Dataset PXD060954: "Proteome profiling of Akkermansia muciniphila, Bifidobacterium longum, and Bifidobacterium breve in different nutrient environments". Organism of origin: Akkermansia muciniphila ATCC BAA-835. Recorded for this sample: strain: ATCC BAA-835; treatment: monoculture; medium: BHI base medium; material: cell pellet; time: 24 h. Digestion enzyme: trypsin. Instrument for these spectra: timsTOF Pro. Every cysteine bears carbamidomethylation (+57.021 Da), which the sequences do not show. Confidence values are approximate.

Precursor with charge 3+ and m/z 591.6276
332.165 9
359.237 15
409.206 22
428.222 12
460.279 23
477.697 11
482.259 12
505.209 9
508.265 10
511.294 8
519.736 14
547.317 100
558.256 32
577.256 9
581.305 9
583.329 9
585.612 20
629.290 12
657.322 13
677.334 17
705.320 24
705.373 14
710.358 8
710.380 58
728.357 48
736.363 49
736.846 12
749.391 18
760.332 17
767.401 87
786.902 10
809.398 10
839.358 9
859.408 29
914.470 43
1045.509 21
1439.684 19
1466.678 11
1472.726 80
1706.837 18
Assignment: AMVPLSEMFGYSTAIR [0.99]
Calculated monoisotopic mass: 1771.8637 Da | Precursor error: -1.5 ppm | Backbone bonds with an ion: 7 of 15 | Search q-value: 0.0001 | Protein match: Elongation factor G (fusA, B2UMU2) | Residues: 667-682 | Neutral mass: 1771.861 Da | Residues whose order the peaks leave open: A1-V3, P4-E7, S12-T13, A14-R16
Fragment matches: y3 (359.24) | y5 (547.32) | y6 (710.38) | y7 (767.40) | y8 (914.47) | y9 (1045.51) | y13 2+ (736.36) | b7 (728.36) | b8 (859.41) | y7-H2O (749.39) | b6-H2O (581.31) | b7-H2O (710.36) | internal-PLSEM (558.26) | internal-PLSEMF (705.32)